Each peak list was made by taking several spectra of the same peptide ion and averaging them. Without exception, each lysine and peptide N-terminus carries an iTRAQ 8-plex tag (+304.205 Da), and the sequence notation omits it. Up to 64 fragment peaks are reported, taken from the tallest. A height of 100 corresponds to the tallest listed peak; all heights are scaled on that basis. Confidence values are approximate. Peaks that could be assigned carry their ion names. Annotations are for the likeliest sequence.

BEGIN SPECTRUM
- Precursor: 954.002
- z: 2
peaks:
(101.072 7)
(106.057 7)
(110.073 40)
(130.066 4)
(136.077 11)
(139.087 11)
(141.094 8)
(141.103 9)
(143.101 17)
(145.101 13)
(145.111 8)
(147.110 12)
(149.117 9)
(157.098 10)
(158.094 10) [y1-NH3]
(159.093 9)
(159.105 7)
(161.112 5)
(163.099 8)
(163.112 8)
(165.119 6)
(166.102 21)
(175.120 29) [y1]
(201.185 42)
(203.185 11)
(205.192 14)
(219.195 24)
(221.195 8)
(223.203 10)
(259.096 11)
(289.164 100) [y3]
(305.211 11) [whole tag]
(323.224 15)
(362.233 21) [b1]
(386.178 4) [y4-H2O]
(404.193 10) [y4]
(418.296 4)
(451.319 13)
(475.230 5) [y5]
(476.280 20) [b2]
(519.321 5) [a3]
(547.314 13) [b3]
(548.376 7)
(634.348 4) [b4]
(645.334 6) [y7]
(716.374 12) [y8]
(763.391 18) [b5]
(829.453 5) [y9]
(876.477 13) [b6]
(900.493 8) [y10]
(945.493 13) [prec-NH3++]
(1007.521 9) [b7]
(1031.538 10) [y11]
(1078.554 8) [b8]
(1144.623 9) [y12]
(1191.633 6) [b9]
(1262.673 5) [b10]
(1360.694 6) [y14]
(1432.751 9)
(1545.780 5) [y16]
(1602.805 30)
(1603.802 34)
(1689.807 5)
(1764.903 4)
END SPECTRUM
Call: GNASEIMALAGIAN[Deamidated]GGR
P(correct): 0.99
Chemical formula: C72[13C]7H135N24[15N]O27S; Intensity explained: 44%; Bonds covered: 14 of 16; Protein match: Hydroxyethylthiazole kinase (thiM, P76423); Protein positions: 126-142; Order taken from the database: G11-I12

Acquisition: The biological source of the sample is Escherichia coli. The peptide ions were fragmented by HCD.